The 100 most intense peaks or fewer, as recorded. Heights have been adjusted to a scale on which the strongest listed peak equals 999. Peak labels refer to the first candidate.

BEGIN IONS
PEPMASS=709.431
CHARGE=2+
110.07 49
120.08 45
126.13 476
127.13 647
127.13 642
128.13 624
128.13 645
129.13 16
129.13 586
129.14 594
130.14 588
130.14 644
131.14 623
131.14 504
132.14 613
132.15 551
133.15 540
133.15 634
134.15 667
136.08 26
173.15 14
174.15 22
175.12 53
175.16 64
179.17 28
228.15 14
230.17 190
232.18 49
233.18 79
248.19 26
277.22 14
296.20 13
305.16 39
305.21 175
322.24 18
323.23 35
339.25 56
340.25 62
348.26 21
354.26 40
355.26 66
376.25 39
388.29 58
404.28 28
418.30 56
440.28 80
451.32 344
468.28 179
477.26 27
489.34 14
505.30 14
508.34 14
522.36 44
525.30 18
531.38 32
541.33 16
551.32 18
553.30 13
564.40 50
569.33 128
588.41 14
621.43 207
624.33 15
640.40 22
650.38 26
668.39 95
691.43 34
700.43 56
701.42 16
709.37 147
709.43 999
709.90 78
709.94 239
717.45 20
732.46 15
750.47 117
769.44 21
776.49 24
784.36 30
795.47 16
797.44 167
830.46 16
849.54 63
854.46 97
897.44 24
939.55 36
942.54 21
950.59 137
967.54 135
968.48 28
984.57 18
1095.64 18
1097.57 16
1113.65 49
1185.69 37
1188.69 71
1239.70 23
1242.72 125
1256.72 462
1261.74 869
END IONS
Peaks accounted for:
- 451.32: y1 +K[+304.2071]
- 564.40: y2 +L
- 621.43: y3 +G
- 750.47: y4 +E
- 849.54: y5 +V
- 950.59: y6 +T
- 468.28: b1 +[+304.2071]-Y
- 569.33: b2 +T
- 668.39: b3 +V
- 797.44: b4 +E
- 854.46: b5 +G
- 967.54: b6 +L
- 732.46: y4-H2O
- 551.32: b2-H2O
- 650.38: b3-H2O
- 440.28: a1
- 541.33: a2
- 640.40: a3
- 769.44: a4
- 939.55: a6
- 700.43: precursor-H2O++
- 709.43: precursor++
- 136.08: immonium Y
- 305.21: intact tag
- 126.13: reporter
- 127.13: reporter
- 127.13: reporter
- 128.13: reporter
- 128.13: reporter
- 129.13: reporter
- 129.13: reporter
- 129.14: reporter
- 130.14: reporter
- 130.14: reporter
- 131.14: reporter
- 131.14: reporter
- 132.14: reporter
- 132.15: reporter
- 133.15: reporter
- 133.15: reporter
- 134.15: reporter
- 709.94: precursor++ isotope
Peptide: [+304.2071]-YTVEGLK[+304.2071]
Certainty: very strong
Share of listed intensity explained: 79%; Cleavages seen: 6 of 6; Stretches of unproven order: none

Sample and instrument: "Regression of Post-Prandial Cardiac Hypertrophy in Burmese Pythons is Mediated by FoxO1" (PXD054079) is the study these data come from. Sample: Python bivittatus. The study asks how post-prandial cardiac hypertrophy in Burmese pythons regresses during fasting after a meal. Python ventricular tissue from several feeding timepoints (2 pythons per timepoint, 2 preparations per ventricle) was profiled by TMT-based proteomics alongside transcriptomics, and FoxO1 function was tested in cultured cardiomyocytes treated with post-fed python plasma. Cleavage enzyme: trypsin. These spectra were measured on Q Exactive HF-X. Multiply charged fragments may be listed at their singly charged m/z, since the data were charge-deconvoluted.